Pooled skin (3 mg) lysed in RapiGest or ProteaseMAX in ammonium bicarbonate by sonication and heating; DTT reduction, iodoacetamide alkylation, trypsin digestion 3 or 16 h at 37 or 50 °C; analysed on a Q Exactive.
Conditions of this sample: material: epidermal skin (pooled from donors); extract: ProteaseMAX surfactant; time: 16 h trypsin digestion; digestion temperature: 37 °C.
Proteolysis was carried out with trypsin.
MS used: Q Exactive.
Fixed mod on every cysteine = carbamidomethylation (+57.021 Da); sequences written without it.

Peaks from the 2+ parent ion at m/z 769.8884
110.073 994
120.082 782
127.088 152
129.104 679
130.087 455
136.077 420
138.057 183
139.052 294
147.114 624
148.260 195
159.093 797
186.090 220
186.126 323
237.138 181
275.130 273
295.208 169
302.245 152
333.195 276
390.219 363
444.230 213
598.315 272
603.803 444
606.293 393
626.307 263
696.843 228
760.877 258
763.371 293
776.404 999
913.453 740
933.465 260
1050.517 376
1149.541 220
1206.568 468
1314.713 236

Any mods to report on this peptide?
None to report.

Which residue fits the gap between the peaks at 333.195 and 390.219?
A residue mass of 57.021, that of glycine (G), matches the observed gap of 57.024.

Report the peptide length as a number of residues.
14 amino acid residues.

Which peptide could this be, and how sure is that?
FGQGVHHGLSEGWK, 0.99

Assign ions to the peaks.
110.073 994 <immonium H>
120.082 782 <immonium F>
127.088 152 <n/a>
129.104 679 <y1-H2O>
130.087 455 <y1-NH3>
136.077 420 <n/a>
138.057 183 <n/a>
139.052 294 <n/a>
147.114 624 <y1>
148.260 195 <n/a>
159.093 797 <immonium W>
186.090 220 <int(GQ)>
186.126 323 <n/a>
237.138 181 <int(VH)>
275.130 273 <n/a>
295.208 169 <n/a>
302.245 152 <n/a>
333.195 276 <y2>
390.219 363 <y3>
444.230 213 <n/a>
598.315 272 <a6>
603.803 444 <y11++>
606.293 393 <y5>
626.307 263 <b6>
696.843 228 <n/a>
760.877 258 <p-H2O++>
763.371 293 <b7>
776.404 999 <y7>
913.453 740 <y8>
933.465 260 <b9>
1050.517 376 <y9>
1149.541 220 <b11>
1206.568 468 <b12>
1314.713 236 <n/a>

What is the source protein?
Suprabasin (SBSN, Q6UWP8), residues 260 to 273.

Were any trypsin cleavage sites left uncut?
No, none.

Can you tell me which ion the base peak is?
The peak at m/z 776.404 belongs to y7, i.e. the last 7 residues (GLSEGWK), charge 1+.